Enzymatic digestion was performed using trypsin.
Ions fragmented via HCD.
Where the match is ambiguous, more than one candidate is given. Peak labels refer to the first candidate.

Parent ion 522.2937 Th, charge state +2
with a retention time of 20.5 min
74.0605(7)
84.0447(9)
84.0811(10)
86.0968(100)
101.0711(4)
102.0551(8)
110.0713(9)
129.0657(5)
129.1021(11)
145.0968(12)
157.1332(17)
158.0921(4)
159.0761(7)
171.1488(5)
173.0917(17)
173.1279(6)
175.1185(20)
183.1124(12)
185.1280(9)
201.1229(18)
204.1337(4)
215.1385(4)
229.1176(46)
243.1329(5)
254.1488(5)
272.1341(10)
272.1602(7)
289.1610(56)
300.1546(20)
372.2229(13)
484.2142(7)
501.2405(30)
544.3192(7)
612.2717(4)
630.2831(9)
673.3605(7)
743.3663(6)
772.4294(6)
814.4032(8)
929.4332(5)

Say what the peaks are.
ion	m/z
a1	74.0605
imm(E-H2O)	84.0447
imm(L/I)	86.0968
imm(Q)	101.0711
imm(E)	102.0551
a2	145.0968
y1-NH3	158.0921
b2	173.0917
y1	175.1185
b3-H2O	254.1488
b3	272.1602
y5	544.3192
y6	673.3605
y7	772.4294

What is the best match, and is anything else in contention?
TAVVEGLAQR (99%)
Apparently also in the isolation window: LDALEPDNR, 2+, precursor 521.76. Ions: b2 229.1176, y2 289.1610, b3 300.1546, y4 501.2405, y5 630.2831, y6 743.3663, y7 814.4032, y8 929.4332